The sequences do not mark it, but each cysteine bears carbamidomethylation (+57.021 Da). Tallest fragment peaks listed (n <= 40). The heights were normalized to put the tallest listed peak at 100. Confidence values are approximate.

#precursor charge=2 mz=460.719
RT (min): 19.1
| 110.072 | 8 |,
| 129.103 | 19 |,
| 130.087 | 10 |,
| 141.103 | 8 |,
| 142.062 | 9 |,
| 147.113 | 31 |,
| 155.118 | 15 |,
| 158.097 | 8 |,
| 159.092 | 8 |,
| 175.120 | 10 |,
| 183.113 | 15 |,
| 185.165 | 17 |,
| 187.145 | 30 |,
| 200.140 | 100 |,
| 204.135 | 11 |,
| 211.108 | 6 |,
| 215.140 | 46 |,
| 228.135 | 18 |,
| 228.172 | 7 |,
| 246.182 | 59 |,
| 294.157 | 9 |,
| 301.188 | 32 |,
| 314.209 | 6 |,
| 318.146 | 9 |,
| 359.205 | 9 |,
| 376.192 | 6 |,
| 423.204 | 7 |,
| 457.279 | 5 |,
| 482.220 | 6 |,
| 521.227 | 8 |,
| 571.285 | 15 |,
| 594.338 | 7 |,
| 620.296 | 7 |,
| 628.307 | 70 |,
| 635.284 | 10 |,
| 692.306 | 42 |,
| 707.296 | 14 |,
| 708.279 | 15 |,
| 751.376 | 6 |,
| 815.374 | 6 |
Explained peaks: 175.120 y1 +R; 482.220 y3 +FC; 708.279 y5 +EN(-17.03); 185.165 a2; 314.209 a3
Putative IDs: {"LVEN(-17.03)FCR": "35%"}
Neutral mass: 919.423 Da

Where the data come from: The specimen is from Mus musculus. Sample details: material: blood plasma. Proteolytic enzyme: trypsin. The method of fragmentation was HCD.